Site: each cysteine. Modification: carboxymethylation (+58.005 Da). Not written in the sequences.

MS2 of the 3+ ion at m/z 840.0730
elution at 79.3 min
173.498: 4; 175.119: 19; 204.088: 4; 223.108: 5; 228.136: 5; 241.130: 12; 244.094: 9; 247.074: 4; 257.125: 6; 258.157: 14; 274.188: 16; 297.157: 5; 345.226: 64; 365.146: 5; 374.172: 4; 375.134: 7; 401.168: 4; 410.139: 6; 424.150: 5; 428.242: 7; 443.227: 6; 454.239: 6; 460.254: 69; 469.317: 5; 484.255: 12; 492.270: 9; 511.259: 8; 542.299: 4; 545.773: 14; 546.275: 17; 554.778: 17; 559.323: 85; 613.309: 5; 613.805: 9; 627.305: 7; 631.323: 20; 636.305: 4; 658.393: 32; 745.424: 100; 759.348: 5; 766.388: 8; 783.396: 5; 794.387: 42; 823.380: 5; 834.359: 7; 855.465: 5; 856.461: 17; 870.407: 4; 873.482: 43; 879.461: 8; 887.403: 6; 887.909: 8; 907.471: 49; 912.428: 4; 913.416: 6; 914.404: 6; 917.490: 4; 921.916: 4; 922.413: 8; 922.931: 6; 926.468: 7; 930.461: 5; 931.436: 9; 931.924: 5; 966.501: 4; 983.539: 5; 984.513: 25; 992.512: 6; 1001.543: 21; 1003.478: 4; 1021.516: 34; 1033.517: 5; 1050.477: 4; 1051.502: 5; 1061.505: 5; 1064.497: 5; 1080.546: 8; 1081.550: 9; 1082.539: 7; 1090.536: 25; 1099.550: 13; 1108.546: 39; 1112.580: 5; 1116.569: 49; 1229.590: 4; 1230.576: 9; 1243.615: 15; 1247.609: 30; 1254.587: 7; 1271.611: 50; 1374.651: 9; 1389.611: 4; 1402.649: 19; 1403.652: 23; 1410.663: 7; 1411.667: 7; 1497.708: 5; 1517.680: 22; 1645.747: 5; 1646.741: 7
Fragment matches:
mz,ion
175.119,y1
274.188,y2
345.226,y3
460.254,y4
559.323,y5
658.393,y6
745.424,y7
873.482,y8
1001.543,y9
1116.569,y10
1247.609,y11
1410.663,y12
1497.708,y13
258.157,b2
484.255,b4
631.323,b5
794.387,b6
907.471,b7
454.239,b7^2+
1021.516,b8
511.259,b8^2+
1108.546,b9
554.778,b9^2+
1271.611,b10
636.305,b10^2+
1402.649,b11
1517.680,b12
759.348,b12^2+
1645.747,b13
823.380,b13^2+
887.403,b14^2+
443.227,y4-NH3
542.299,y5-NH3
855.465,y8-H2O
856.461,y8-NH3
428.242,y8-H2O^2+
983.539,y9-H2O
984.513,y9-NH3
492.270,y9-H2O^2+
1099.550,y10-NH3
1229.590,y11-H2O
1230.576,y11-NH3
241.130,b2-NH3
613.309,b5-H2O
1090.536,b9-H2O
545.773,b9-H2O^2+
1254.587,b10-NH3
627.305,b10-H2O^2+
921.916,b15-H2O^2+
922.413,b15-NH3^2+
766.388,a6
1080.546,a9
1243.615,a10
1374.651,a11
228.136,int. LN
244.094,int. DQ
247.074,int. MD
257.125,int. QQ
365.146,int. NSY
374.172,int. PEF
375.134,int. MDQ
410.139,int. YMD
546.275,b9-H2O^2+ isotope
887.909,b14^2+ isotope
1081.550,a9 isotope
1403.652,b11 isotope
1411.667,y12 isotope
1646.741,b13 isotope
Best match: TRPEFYLNSYMDQQSVVN[Deamidated]AVR (almost certain)
PTMs: deamidation on N18 | Formula: C110H168N30O36S | Share of listed intensity explained: 88% | Backbone bonds with an ion: 18 of 20 | Measured neutral mass: 2517.197 Da

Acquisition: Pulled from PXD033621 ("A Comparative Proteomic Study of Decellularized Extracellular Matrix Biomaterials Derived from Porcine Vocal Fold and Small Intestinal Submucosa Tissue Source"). The biological source of the sample is Sus scrofa. Experimental condition: material: vocal fold; treatment: decellularized. For digestion, trypsin was used. Spectra were acquired on Orbitrap Fusion.